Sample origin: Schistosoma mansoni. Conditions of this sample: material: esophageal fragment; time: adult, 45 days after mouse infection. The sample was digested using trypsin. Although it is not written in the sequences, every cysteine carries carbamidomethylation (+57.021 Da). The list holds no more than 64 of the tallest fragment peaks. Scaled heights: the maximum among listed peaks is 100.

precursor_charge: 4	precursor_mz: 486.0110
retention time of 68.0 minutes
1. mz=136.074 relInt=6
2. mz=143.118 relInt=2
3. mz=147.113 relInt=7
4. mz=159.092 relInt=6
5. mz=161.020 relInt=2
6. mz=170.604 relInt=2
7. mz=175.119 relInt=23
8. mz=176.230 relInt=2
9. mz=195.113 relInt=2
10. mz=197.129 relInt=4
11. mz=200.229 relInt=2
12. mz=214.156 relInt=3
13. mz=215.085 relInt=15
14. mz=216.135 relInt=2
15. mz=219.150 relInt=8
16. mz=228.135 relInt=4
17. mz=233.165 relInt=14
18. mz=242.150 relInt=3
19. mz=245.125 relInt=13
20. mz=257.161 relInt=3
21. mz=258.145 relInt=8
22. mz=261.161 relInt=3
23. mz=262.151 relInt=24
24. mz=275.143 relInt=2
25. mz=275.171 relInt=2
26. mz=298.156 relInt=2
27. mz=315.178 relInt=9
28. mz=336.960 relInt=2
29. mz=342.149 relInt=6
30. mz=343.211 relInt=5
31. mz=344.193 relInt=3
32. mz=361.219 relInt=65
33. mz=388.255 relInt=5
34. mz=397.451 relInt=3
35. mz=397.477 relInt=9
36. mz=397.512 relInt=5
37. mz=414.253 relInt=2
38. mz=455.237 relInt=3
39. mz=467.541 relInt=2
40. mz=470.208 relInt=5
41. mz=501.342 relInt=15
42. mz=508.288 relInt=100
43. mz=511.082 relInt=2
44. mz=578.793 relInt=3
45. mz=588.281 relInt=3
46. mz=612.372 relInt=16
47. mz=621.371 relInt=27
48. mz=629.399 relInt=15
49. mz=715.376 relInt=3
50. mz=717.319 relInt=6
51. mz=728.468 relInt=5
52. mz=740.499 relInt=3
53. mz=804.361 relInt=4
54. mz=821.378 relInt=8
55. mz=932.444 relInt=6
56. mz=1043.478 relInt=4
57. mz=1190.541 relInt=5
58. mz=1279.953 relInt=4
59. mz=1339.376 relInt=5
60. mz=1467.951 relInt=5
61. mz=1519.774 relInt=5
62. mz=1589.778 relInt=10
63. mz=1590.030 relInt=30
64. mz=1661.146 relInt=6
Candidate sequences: {"KWGTDESKFIQIFVSR": "firm"}
Monoisotopic mass: 1940.0156 Da; Precursor error: -0.4 ppm; Backbone bonds with an ion: 9 of 15; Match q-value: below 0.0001; Neutral mass: 1940.015 Da
Labelled peaks: 159.092 = immonium W, 175.119 = y1, 214.156 = int(IQ-CO), 216.135 = int(SK), 233.165 = int(FI-CO), 242.150 = int(IQ), 245.125 = y2-NH3, 261.161 = int(FI), 262.151 = y2, 298.156 = b2-NH3, 315.178 = b2, 343.211 = y3-H2O, 344.193 = y3-NH3, 361.219 = y3, 455.237 = b4-H2O, 508.288 = y4, 588.281 = b5, 621.371 = y5, 717.319 = b6, 932.444 = b8